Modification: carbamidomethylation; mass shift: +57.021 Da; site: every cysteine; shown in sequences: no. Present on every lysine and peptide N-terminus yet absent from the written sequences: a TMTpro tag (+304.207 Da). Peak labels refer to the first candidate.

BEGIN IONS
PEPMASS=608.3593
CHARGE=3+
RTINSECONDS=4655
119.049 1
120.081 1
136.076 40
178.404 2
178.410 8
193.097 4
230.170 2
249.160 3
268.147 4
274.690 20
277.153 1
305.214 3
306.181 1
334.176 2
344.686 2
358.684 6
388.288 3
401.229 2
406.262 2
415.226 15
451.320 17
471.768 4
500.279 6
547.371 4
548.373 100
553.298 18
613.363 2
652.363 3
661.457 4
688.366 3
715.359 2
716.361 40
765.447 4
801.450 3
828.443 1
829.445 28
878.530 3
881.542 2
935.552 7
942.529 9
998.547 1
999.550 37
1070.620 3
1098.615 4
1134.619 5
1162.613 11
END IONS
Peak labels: 136.076 = imm(Y), 249.160 = YL-CO internal, 274.690 = y2++, 277.153 = YL internal, 305.214 = tag ion, 334.176 = LGY internal, 406.262 = b1, 451.320 = y1, 548.373 = y2, 553.298 = b2, 652.363 = b3-CH4SO, 661.457 = y3, 688.366 = a3, 716.361 = b3, 765.447 = b4-CH4SO, 801.450 = a4, 829.445 = b4, 878.530 = b5-CH4SO, 881.542 = y5, 935.552 = b6-CH4SO, 942.529 = b5, 999.550 = b6, 1098.615 = b7-CH4SO, 1134.619 = a7, 1162.613 = b7
ID: TM(+15.99)YLLGYIPK 99%
Elemental formula: C74[13C]14H141N13[15N]4O21S; Calculated mass: 1822.0560 Da; Intensity explained: 83%; Bonds covered: 9 of 9; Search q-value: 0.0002; Organism: Homo sapiens; Order not fixed by the main ion series: none

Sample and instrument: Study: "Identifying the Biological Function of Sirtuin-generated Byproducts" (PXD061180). In terms of species, the sample is from Homo sapiens. Enzyme used for proteolysis: trypsin. How were the spectra acquired? On Orbitrap Fusion Lumos, using HCD.